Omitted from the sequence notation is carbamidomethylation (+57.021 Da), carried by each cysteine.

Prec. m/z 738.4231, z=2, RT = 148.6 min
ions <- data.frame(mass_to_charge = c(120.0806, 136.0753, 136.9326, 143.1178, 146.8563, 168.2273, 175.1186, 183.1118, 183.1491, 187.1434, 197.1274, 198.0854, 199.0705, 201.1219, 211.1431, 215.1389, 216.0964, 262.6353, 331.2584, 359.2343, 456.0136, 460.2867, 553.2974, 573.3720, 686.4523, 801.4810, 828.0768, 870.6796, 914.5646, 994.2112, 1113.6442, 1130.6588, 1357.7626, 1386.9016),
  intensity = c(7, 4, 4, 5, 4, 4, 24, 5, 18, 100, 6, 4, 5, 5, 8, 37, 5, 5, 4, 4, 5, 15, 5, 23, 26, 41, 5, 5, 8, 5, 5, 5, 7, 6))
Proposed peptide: VMSKSAADIITLAR [high]
Mods: none | Formula: C63H114N18O20S | Mass error: +9.4 ppm | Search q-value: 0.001 | Species: Felis catus | Precursor neutral mass: 1474.832 Da
Marked peaks: 175.1186 = y1, 460.2867 = y4, 573.3720 = y5, 686.4523 = y6, 801.4810 = y7

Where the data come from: The sample analysed here came from Felis catus. Resource study building a PeptideAtlas of the domestic cat proteome from immortalized feline cell lines, several tissues and serum using DDA proteomics. Tissues come from a single healthy cat, acquired as technical replicate runs; the aim is identification coverage, not comparison between groups. Sample conditions: material: brain tissue; health: healthy. enzyme=trypsin. Acquired on Q Exactive HF with HCD.